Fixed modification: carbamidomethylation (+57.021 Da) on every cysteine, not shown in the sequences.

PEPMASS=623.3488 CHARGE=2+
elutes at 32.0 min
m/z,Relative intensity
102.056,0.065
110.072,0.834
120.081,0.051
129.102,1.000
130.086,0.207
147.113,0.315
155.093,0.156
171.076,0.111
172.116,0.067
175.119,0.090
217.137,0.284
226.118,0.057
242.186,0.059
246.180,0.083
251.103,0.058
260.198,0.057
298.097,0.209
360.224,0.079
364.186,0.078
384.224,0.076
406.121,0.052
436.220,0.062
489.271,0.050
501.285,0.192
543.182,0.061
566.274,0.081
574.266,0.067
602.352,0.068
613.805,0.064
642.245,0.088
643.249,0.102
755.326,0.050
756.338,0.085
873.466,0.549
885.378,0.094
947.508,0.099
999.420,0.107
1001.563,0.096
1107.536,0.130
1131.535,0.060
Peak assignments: y1 at 147.113 | y8 at 873.466 | y9 at 1001.563 | y9^2 at 501.285 | y1-18 at 129.102 | y1-17 at 130.086 | a2 at 217.137 | immonium E at 102.056
Proposed sequence: MIKPQTLASEK (prob. 0.90)
Modifications: none
Chemical formula: C54H96N14O17S
Calculated monoisotopic mass: 1244.6799 Da
Bonds covered: 3 of 10
Protein: Peroxiredoxin-like 2A (PRXL2A, Q9BRX8)
Location: 218-228
Species: Homo sapiens
Order taken from the database: M1-I2, P4-E10
Likely also present: HCNMVLENVK (2+), giving y2 at 246.180 | b2 at 298.097 | y3 at 360.224 | b4 at 543.182 | y5 at 602.352 | b5 at 642.245

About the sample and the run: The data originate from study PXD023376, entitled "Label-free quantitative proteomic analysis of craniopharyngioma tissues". The biological material was derived from Homo sapiens. Frozen tumor tissue digested with trypsin; label-free nanoLC-MS/MS on Ultimate 3000 RSLC with EASY-Spray C18 50 cm column coupled to Q Exactive Plus, data-dependent top-15 HCD acquisition. Experimental condition: material: tumor tissue; clinical group: papillary craniopharyngioma. The digestion used trypsin. Instrument = Q Exactive Plus; fragmentation = HCD.